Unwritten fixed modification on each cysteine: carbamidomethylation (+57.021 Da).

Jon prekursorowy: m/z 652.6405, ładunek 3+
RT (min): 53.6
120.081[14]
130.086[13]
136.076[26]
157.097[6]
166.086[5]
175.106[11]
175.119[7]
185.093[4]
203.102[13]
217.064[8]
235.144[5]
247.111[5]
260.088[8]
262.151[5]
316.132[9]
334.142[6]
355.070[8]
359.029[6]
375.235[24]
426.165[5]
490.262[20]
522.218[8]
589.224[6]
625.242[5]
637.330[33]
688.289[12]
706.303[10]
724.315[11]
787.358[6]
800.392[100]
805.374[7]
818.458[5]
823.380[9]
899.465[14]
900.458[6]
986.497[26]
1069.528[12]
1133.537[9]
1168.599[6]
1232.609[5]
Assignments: 120.08: immonium F, 136.08: immonium Y, 175.11: a(2), 175.12: y(1), 185.09: b(2)-H2O, 203.10: b(2), 247.11: internal VM(+15.99), 260.09: internal SGD, 262.15: y(2), 316.13: internal VM(+15.99)S-H2O, 334.14: internal VM(+15.99)S, 375.24: y(3), 426.17: internal YFD, 490.26: y(4), 625.24: b(6), 637.33: y(5), 706.30: b(7)-H2O, 724.32: b(7), 800.39: y(6), 805.37: y(13)++, 823.38: b(8), 899.47: y(7), 986.50: y(8), 1069.53: y(9)-CH4SO, 1133.54: y(9), 1168.60: y(10)-CH4SO, 1232.61: y(10)
Proposed sequence: TTSGDYVVM(+15.99)SVYFDLSR
Estimated confidence: very high, 99%
Lower-ranked matches: nothing close
PTMs: oxidation on M9 | Calculated monoisotopic mass: 1954.8982 Da | Share of listed intensity explained: 81% | Cleavages seen: 13 of 16 | Protein match: Gamma-aminobutyric acid receptor subunit gamma-2 (GABRG2, P18507) | Residues: 254-270 | Species: Homo sapiens | Neutral mass: 1954.900 Da

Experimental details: Taxonomy: Homo sapiens. Protease: trypsin. Fragmentation mode: HCD.